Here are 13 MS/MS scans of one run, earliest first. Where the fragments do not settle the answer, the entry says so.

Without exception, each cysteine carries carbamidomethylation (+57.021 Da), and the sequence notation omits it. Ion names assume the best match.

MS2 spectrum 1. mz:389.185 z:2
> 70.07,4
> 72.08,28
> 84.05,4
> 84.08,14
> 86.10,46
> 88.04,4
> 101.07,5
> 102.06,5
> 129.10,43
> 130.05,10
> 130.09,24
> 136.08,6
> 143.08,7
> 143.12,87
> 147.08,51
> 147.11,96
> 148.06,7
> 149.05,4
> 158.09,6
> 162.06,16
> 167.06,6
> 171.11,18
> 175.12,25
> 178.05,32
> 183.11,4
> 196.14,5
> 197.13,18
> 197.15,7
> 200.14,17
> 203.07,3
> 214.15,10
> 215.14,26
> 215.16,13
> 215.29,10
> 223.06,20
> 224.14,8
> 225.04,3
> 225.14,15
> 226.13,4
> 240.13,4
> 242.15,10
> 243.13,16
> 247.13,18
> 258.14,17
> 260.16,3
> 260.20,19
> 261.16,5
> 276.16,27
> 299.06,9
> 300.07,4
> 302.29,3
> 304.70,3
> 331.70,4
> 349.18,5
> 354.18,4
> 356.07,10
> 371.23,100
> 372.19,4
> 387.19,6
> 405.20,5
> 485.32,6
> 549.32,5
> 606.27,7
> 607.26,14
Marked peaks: 147.11 is y1; 276.16 is y2; 405.20 is y3; 607.26 is y5; 171.11 is b2; 258.14 is b3; 129.10 is y1-H2O; 130.09 is y1-NH3; 387.19 is y3-H2O; 240.13 is b3-H2O; 143.12 is a2; 72.08 is imm. V; 84.05 is imm. E-H2O; 84.08 is imm. K-NH3; 88.04 is imm. D; 102.06 is imm. E
Peptide call: VASDEEK
P(correct): 0.60
Competing matches: n/a

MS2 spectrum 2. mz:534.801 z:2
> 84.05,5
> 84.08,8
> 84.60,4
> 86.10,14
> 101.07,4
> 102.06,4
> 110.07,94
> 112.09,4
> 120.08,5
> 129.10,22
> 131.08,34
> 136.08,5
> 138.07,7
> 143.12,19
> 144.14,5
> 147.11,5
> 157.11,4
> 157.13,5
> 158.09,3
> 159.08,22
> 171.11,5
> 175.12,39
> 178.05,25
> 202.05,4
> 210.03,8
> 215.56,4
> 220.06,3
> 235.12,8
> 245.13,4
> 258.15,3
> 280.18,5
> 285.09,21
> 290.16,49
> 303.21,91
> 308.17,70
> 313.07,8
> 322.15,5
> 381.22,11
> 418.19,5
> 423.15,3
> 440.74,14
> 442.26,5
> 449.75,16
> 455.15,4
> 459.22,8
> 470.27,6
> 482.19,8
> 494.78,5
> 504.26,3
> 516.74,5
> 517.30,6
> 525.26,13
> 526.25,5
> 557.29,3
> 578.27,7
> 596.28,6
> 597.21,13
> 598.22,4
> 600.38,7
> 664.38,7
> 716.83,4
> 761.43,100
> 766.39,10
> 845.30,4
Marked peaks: none made
Peptide call: none found

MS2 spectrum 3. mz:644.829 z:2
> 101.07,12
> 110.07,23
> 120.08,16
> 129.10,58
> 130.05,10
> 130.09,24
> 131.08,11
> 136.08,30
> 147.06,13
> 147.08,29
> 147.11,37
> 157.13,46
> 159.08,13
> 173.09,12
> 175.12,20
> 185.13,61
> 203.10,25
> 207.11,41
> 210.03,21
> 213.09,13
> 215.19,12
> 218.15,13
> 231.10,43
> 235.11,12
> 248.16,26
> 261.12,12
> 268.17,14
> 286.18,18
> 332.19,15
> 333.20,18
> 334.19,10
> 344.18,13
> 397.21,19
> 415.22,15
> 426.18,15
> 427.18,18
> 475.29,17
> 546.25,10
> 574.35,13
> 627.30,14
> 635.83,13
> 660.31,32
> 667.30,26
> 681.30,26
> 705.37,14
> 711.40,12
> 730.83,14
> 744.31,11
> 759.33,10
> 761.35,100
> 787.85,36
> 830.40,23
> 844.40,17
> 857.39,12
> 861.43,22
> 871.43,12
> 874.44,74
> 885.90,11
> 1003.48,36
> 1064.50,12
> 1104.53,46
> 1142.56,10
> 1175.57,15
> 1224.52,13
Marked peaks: none made
Peptide call: no confident match

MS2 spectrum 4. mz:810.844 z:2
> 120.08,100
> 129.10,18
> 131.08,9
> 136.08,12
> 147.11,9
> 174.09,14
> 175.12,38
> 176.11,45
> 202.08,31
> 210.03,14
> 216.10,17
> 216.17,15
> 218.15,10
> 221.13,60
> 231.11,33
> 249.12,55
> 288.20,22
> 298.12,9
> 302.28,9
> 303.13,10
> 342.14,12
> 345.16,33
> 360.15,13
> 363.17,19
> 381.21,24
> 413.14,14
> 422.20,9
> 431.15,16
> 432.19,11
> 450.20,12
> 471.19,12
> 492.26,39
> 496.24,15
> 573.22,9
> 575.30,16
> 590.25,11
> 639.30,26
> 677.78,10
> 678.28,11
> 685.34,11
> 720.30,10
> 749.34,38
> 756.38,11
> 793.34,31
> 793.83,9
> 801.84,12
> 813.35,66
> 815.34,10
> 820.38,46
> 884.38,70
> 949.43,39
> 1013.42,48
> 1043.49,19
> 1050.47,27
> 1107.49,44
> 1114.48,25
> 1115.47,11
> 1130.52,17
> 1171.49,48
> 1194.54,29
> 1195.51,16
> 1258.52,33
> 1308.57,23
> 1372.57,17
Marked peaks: 813.35 is y6; 884.38 is y7; 1013.42 is y8; 1114.48 is y9; 1171.49 is y10; 1258.52 is y11; 1372.57 is y12; 249.12 is b2; 363.17 is b3; 450.20 is b4; 749.34 is y6-CH4SO; 820.38 is y7-CH4SO; 949.43 is y8-CH4SO; 1050.47 is y9-CH4SO; 1107.49 is y10-CH4SO; 1308.57 is y12-CH4SO; 677.78 is y12-H2O++; 678.28 is y12-NH3++; 231.11 is b2-H2O; 345.16 is b3-H2O; 432.19 is b4-H2O; 590.25 is b6-H2O; 221.13 is a2; 422.20 is a4; 801.84 is parent-H2O++; 174.09 is int NS-CO; 202.08 is int NS; 216.10 is int TN; 303.13 is int TNS; 360.15 is int TNSG; 120.08 is imm. F
Peptide call: FTNSGTEACM(ox)GM(ox)LR(me)
P(correct): 0.90
Competing matches: FTNSGTE(me)ACM(ox)GM(ox)LR (0.05)
Positional isomers that this scan does not fully resolve.
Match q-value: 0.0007 | Order not fixed by the main ion series: F1-T2, C9-R14

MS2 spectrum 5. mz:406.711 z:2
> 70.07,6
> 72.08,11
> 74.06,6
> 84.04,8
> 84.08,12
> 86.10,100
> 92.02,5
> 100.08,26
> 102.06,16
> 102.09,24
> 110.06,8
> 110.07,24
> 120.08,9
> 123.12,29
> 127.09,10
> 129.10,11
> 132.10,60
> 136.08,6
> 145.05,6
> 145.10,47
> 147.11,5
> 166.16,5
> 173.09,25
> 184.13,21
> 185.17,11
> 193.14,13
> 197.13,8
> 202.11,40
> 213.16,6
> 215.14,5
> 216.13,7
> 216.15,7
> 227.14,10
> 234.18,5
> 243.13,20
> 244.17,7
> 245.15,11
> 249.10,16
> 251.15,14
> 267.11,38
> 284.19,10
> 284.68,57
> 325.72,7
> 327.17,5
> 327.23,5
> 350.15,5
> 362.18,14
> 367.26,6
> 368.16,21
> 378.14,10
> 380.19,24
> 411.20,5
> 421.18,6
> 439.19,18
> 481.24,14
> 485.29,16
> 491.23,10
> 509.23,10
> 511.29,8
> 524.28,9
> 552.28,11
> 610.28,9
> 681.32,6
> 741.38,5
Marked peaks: 132.10 is y1; 511.29 is y4; 741.38 is y6; 173.09 is b2; 439.19 is b4; 552.28 is b5; 681.32 is b6; 243.13 is y2-H2O; 421.18 is b4-H2O; 145.10 is a2; 411.20 is a4; 524.28 is a5; 350.15 is int TEH-H2O; 362.18 is int EHL-H2O; 368.16 is int TEH; 380.19 is int EHL; 481.24 is int TEHL; 509.23 is int EHLE; 74.06 is imm. T; 84.04 is imm. E-H2O; 86.10 is imm. L/I; 102.06 is imm. E; 110.07 is imm. H
Peptide call: ATEHLEL
P(correct): 0.85
Competing matches: n/a
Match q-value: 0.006 | Order not fixed by the main ion series: none

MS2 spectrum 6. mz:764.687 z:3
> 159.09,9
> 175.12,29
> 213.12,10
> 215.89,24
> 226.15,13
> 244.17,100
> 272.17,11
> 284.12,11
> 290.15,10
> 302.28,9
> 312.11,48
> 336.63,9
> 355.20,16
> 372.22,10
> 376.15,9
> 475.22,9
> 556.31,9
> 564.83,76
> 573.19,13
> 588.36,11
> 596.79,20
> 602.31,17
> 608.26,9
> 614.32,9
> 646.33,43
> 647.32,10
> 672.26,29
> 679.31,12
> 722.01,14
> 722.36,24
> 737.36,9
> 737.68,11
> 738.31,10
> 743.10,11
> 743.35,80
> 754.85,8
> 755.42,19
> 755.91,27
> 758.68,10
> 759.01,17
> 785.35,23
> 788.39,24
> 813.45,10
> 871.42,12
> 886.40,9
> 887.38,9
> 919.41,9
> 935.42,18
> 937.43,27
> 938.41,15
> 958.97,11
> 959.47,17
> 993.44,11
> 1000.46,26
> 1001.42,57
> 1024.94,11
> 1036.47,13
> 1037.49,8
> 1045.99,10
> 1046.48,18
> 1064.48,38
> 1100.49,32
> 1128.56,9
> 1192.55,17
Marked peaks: 244.17 is y2; 372.22 is y3; 602.31 is y5; 788.39 is y6; 935.42 is y7; 1064.48 is y8; 1192.55 is y9; 596.79 is y9++; 646.33 is y10++; 1001.42 is b8; 1100.49 is b9; 679.31 is b11++; 1024.94 is b16++; 226.15 is y2-H2O; 355.20 is y3-NH3; 614.32 is y10-CH4SO++; 887.38 is b14-H2O++; 758.68 is parent-H2O+++; 759.01 is parent-NH3+++; 159.09 is imm. W
Peptide call: HCNM(ox)VLTD(me)VKEM(ox)WTEQPK
P(correct): 0.75
Competing matches: n/a

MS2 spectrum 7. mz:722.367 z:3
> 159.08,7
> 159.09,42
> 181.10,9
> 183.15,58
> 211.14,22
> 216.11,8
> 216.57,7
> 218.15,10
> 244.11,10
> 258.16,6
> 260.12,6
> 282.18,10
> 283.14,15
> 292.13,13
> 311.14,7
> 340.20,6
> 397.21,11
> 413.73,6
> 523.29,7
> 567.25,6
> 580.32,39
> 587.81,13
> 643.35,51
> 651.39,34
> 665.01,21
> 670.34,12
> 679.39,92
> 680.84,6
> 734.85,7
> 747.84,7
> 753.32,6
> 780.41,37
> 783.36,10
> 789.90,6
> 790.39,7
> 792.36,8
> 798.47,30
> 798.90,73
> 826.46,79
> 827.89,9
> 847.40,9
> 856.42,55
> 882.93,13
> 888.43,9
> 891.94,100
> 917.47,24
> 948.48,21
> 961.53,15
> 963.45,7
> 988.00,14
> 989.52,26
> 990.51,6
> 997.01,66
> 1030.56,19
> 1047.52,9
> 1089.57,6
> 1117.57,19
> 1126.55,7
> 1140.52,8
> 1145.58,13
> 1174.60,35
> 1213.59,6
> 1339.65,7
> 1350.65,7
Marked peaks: none made
Peptide call: no confident match
A peptide near this m/z would explain some peaks: RTPPAGVFYQGWSATPIANGSLGHDIHHPRGDAK (5+, m/z 722.96): 218.15 is y2; 258.16 is b2; 580.32 is b6; 643.35 is y6; 679.39 is b7; 780.41 is y7; 826.46 is b8; 917.47 is y8; 989.52 is b9; 1117.57 is b10; 1145.58 is y10; 1174.60 is b11; 1339.65 is y12

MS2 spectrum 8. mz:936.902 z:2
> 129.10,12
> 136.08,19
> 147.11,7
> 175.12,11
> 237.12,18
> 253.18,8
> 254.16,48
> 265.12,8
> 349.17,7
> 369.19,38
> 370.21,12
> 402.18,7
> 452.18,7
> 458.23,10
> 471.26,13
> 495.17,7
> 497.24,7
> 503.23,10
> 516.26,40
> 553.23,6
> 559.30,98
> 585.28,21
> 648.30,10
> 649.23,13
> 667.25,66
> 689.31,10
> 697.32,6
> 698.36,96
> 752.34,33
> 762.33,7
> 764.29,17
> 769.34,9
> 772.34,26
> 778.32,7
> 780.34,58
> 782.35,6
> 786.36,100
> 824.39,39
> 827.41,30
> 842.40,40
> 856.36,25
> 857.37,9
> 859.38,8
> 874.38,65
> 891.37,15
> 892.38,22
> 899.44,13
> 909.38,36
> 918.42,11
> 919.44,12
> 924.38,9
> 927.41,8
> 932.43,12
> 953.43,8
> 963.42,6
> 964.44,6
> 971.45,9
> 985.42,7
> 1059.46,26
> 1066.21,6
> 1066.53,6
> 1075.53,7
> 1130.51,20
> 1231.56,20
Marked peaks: 349.17 is y2; 689.31 is y5; 786.36 is y6; 899.44 is y7; 1059.46 is y8; 1130.51 is y9; 1231.56 is y10; 265.12 is b2; 495.17 is b4; 769.34 is y6-NH3; 237.12 is a2; 136.08 is imm. Y
Peptide call: TYDDFTACLPPNECR(me)
P(correct): 0.95
Competing matches: n/a
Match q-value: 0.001 | Order not fixed by the main ion series: T1-Y2, P11-E13, C14-R15

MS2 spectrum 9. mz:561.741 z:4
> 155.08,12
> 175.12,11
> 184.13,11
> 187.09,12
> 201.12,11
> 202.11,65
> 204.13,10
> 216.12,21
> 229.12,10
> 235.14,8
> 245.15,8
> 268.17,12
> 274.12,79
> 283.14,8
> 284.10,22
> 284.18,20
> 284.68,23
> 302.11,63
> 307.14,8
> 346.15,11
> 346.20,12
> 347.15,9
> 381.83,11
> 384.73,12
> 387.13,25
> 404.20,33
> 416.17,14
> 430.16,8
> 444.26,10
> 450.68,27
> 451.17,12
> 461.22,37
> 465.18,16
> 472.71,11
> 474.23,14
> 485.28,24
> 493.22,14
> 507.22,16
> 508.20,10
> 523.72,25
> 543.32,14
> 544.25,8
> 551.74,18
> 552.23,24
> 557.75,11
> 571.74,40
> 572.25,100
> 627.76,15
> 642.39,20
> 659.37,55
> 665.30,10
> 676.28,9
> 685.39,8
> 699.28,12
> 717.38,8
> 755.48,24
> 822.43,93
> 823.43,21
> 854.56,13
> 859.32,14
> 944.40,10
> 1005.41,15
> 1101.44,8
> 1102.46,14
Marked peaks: none made
Peptide call: no peptide assigned

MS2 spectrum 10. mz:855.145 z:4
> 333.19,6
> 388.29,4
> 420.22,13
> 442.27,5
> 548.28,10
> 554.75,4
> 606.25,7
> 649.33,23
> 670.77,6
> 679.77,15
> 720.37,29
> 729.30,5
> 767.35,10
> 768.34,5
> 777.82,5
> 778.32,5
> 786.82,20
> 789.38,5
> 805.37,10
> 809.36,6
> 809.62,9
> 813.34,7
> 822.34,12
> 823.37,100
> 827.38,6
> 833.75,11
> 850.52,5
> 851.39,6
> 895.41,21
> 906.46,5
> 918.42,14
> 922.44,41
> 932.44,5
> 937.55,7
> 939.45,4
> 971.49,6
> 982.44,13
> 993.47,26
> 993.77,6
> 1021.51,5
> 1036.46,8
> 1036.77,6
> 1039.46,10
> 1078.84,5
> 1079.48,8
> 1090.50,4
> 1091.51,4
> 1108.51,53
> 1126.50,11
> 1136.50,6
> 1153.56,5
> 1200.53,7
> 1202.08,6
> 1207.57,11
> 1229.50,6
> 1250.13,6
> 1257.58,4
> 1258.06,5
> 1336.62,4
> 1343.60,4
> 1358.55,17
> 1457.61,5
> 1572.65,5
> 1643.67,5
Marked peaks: none made
Peptide call: none found

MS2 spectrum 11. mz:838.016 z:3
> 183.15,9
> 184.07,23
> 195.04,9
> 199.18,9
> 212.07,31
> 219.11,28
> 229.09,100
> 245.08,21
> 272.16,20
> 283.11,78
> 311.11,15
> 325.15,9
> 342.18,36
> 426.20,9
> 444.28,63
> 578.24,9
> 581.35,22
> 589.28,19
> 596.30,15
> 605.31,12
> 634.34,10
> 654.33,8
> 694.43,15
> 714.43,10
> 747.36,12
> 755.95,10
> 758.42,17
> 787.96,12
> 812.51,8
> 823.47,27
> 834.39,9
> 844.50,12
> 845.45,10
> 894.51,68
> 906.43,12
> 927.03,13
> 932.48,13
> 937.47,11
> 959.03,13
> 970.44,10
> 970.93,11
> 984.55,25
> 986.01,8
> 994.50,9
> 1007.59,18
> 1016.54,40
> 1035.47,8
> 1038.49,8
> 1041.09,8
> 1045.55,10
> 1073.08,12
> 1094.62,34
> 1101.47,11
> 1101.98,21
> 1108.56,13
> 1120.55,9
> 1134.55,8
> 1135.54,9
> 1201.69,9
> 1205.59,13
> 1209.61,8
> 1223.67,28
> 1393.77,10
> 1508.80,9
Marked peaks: none made
Peptide call: no reliable match
A peptide near this m/z would explain some peaks: NNITGLVDYM(ox)KNPTTYDGLESIAEIHPSIK (4+, m/z 838.17): 229.09 is b2; 342.18 is b3; 444.28 is y4; 694.43 is y6; 823.47 is y7; 894.51 is y8; 1007.59 is y9; 1094.62 is y10; 1223.67 is y11; 1393.77 is y13; 1508.80 is y14

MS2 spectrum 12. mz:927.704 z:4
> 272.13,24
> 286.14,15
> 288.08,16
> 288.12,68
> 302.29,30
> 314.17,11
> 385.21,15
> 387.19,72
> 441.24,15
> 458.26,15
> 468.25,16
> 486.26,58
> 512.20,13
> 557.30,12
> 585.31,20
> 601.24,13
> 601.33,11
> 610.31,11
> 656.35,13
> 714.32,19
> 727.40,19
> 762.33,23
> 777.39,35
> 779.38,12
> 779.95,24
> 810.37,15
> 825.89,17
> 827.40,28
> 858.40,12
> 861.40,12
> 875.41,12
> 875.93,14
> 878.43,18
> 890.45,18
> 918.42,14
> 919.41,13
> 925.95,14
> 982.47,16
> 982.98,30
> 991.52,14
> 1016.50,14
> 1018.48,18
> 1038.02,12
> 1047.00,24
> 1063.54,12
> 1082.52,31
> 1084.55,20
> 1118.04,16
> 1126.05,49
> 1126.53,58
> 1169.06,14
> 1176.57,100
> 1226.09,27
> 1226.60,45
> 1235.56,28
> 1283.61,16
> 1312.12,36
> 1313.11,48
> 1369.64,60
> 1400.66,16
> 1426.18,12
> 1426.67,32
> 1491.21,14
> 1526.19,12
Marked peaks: none made
Peptide call: not identified

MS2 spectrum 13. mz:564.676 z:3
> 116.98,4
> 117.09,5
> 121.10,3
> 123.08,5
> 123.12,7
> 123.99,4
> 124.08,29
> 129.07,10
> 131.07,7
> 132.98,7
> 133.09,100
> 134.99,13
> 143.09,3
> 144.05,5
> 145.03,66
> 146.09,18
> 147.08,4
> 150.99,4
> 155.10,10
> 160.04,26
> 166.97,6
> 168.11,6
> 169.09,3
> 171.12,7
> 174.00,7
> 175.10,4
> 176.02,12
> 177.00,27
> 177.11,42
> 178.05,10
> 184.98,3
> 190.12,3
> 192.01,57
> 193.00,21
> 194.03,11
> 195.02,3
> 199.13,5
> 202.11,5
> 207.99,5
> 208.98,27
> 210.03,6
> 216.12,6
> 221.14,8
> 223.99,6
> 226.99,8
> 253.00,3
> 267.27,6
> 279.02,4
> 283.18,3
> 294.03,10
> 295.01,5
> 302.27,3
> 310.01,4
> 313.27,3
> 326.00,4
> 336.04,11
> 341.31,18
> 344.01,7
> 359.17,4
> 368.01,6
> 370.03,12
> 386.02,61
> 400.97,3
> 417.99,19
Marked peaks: none made
Peptide call: not identified

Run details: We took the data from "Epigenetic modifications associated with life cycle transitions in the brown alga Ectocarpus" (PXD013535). The origin of the sample is Ectocarpus siliculosus. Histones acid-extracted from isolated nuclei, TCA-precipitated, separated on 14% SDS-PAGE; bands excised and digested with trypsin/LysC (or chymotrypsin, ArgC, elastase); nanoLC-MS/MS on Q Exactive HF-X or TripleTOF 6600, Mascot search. The sample: strain: Ec32; material: histones from isolated nuclei; extract: acid-extracted histones, SDS-PAGE gel band, protease digest. For digestion, trypsin was used. Instrument: Q Exactive HF-X; fragmentation: HCD.